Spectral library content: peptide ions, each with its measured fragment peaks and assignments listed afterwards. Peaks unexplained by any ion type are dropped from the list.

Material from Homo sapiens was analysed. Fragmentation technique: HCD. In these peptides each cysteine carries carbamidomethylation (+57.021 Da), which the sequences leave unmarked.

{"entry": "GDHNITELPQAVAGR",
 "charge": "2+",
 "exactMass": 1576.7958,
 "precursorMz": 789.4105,
 "masses": [101.07, 110.07, 143.12, 171.11, 175.12, 232.14, 252.11, 282.12, 292.10, 303.18, 310.11, 365.19, 396.16, 402.25, 406.15, 424.16, 473.28, 509.25, 519.23, 537.24, 620.28, 681.37, 698.40, 703.39, 749.32, 750.31, 767.33, 780.90, 811.48, 862.41, 880.42, 940.52, 1041.57, 1154.65, 1268.70],
 "heights": [59, 734, 56, 68, 147, 91, 245, 69, 364, 191, 619, 58, 168, 63, 131, 843, 63, 171, 53, 329, 73, 59, 799, 80, 57, 53, 89, 64, 353, 54, 104, 272, 999, 331, 343],
 "annotation": ["imm. Q", "imm. H", "int(AV-CO)", "int(AV)", "y1", "y2", "int(HN)", "a3", "b3-H2O", "y3", "b3", "int(HNI)", "a4", "y4", "b4-H2O", "b4", "y5", "a5", "b5-H2O", "b5", "b6-H2O", "y7-NH3", "y7", "y13(2+)", "b7-H2O", "b7-NH3", "b7", "prec-NH3(2+)", "y8", "b8-H2O", "b8", "y9", "y10", "y11", "y12"]}
Reliability: good

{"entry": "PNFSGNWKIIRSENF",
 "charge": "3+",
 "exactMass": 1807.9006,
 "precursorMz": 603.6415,
 "masses": [102.06, 120.08, 159.09, 166.09, 184.11, 195.08, 207.11, 212.10, 235.11, 259.10, 262.12, 280.13, 315.18, 359.17, 596.83, 617.27, 652.30, 682.36, 716.87, 717.36, 725.88, 748.37, 765.39, 786.32, 790.90, 799.41, 847.92, 856.43, 878.47, 1006.57, 1192.64, 1450.74],
 "heights": [111, 999, 388, 266, 196, 73, 55, 683, 73, 61, 134, 72, 74, 106, 47, 79, 215, 98, 80, 110, 256, 46, 566, 63, 74, 319, 130, 359, 786, 288, 81, 49],
 "annotation": ["imm. E", "imm. F", "imm. W", "y1", "a2", "b2-NH3", "int(FS-CO)", "b2", "int(FS)", "int(SGN)", "y2-H2O", "y2", "int(WK)", "b3", "y9(2+)", "b6", "y5", "y11(2+)", "y12-H2O(2+)", "y12-NH3(2+)", "y12(2+)", "y6-NH3", "y6", "b7-NH3", "y13-NH3(2+)", "y13(2+)", "y14-NH3(2+)", "y14(2+)", "y7", "y8", "y9", "y12"]}
Reliability: firm

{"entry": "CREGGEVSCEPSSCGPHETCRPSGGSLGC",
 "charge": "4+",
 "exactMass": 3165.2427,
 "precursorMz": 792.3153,
 "masses": [102.06, 133.04, 179.05, 236.07, 248.07, 262.09, 290.08, 345.14, 377.11, 394.67, 429.18, 438.19, 509.20, 518.20, 560.22, 582.72, 661.27, 668.27, 689.26, 734.31, 760.34, 788.33, 847.37, 857.35, 866.35, 866.85, 875.37, 909.86, 940.04, 940.38, 944.38, 953.38, 992.91, 996.74, 1001.91, 1035.40, 1057.42, 1066.43, 1136.44, 1146.45, 1151.49, 1164.44, 1189.96, 1280.53],
 "heights": [63, 144, 234, 171, 83, 41, 96, 62, 53, 120, 52, 118, 32, 37, 27, 48, 35, 98, 456, 59, 38, 287, 23, 105, 27, 34, 177, 82, 24, 56, 94, 103, 77, 52, 999, 52, 118, 107, 38, 90, 42, 127, 56, 32],
 "annotation": ["imm. E", "a1", "y1", "y2", "int(SC)", "int(TC)", "int(CE)", "b6(2+)", "int(SCE)", "b7(2+)", "b8-H2O(2+)", "b8(2+)", "b9-H2O(2+)", "b9(2+)", "b5", "b10(2+)", "a6", "y19(3+)", "b6", "y8", "a7", "b7", "a8", "b8-H2O", "y16(2+)", "y16(2+)+i", "b8", "y17(2+)", "b26(3+)", "b26(3+)+i", "y18-H2O(2+)", "y18(2+)", "y19-H2O(2+)", "b28(3+)", "y19(2+)", "b9", "y20-H2O(2+)", "y20(2+)", "a10", "y21(2+)", "y11", "b10", "y22(2+)", "y12"]}
Reliability: firm

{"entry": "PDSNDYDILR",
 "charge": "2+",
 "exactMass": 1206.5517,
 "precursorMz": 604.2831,
 "masses": [136.08, 175.12, 185.09, 213.09, 282.11, 288.20, 300.12, 396.15, 397.13, 401.29, 414.16, 511.18, 512.16, 516.31, 529.19, 595.27, 595.77, 675.23, 679.38, 794.40, 807.28, 908.45, 995.48, 1092.49, 1110.50],
 "heights": [58, 240, 420, 599, 25, 187, 129, 25, 32, 357, 35, 25, 69, 275, 152, 104, 140, 24, 539, 320, 75, 243, 999, 51, 914],
 "annotation": ["imm. Y", "y1", "a2", "b2", "b3-H2O", "y2", "b3", "b4-H2O", "b4-NH3", "y3", "b4", "b5-H2O", "b5-NH3", "y4", "b5", "prec-H2O(2+)", "prec-NH3(2+)", "b6-NH3", "y5", "y6", "b7", "y7", "y8", "y9-H2O", "y9"]}
Reliability: firm

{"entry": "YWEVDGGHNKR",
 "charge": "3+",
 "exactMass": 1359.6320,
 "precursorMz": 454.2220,
 "masses": [110.07, 136.08, 159.09, 175.12, 201.13, 211.11, 229.12, 288.14, 303.21, 306.18, 316.13, 322.16, 334.69, 350.15, 392.20, 417.26, 432.73, 441.73, 497.25, 506.26, 554.32, 590.79, 599.30, 668.37, 783.39, 882.46, 1011.51],
 "heights": [120, 999, 189, 205, 281, 54, 67, 52, 36, 57, 140, 395, 325, 137, 295, 185, 53, 292, 555, 744, 68, 142, 314, 287, 461, 162, 53],
 "annotation": ["imm. H", "imm. Y", "imm. W", "y1", "int(EV-CO)", "int(EV-H2O)", "int(EV)", "int(WE-CO)", "y2", "y5(2+)", "int(WE)", "a2", "y6(2+)", "b2", "y7(2+)", "y3", "y8-H2O(2+)", "y8(2+)", "y9-H2O(2+)", "y9(2+)", "y4", "y10-NH3(2+)", "y10(2+)", "y6", "y7", "y8", "y9"]}
Reliability: firm